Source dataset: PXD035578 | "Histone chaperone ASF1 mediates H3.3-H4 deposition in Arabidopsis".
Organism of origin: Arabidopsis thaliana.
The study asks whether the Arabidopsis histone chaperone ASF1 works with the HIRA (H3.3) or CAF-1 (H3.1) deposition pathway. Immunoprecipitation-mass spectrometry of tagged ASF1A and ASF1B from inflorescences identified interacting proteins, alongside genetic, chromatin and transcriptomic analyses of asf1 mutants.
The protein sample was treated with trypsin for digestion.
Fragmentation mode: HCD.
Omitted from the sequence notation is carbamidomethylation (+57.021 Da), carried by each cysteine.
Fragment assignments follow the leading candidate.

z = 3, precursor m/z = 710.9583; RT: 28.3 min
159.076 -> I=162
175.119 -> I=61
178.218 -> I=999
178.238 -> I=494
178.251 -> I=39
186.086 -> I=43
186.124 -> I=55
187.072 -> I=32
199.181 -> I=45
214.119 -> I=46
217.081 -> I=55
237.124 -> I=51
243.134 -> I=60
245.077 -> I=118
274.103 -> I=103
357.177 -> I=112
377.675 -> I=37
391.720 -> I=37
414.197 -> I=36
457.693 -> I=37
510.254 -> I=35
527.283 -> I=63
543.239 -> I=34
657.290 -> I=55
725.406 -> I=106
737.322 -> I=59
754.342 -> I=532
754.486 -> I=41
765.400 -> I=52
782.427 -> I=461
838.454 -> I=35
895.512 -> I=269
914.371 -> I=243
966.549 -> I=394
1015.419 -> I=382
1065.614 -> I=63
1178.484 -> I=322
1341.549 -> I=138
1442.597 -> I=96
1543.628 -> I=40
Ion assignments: {"y1": 175.119, "y4": 543.239, "y5": 657.290, "y6": 754.342, "y6^2+": 377.675, "y7": 914.371, "y7^2+": 457.693, "y8": 1015.419, "y9": 1178.484, "y10": 1341.549, "y11": 1442.597, "y12": 1543.628, "b2": 159.076, "b3": 274.103, "y6-NH3": 737.322}
Suggested sequence: SADEGQTTYYTCPNCAHR, 99%
Molecular formula: C86H127N27O33S2; Calculated monoisotopic mass: 2129.8531 Da; Precursor error: -0.0 ppm; Share of listed intensity explained: 38%; Measured neutral mass: 2129.853 Da